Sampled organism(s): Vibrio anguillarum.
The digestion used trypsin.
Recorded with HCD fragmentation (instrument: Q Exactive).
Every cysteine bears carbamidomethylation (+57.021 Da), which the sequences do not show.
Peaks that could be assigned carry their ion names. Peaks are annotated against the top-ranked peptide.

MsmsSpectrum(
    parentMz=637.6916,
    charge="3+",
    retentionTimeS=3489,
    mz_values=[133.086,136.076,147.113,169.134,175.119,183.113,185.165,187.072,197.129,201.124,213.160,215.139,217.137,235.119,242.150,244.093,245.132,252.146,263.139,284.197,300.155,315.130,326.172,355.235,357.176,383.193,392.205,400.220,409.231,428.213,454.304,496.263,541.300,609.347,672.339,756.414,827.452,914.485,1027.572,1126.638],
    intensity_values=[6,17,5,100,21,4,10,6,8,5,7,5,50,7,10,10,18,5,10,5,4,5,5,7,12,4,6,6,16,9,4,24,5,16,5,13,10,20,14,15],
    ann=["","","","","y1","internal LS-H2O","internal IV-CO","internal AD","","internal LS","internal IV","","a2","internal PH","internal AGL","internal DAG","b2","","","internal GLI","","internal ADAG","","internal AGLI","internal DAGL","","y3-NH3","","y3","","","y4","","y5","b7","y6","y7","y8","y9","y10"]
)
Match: LMADAGLIVLSAFISPHR
Estimated probability: 0.99
Mods: none
Elemental formula: C87H143N23O23S
Monoisotopic mass: 1910.0448 Da
Error: +4.3 ppm
Explained intensity: 62%
Bonds covered: 11 of 17
Precursor neutral mass: 1910.053 Da
Residues the ladder does not order: L1-M2, A3-L7, P16-H17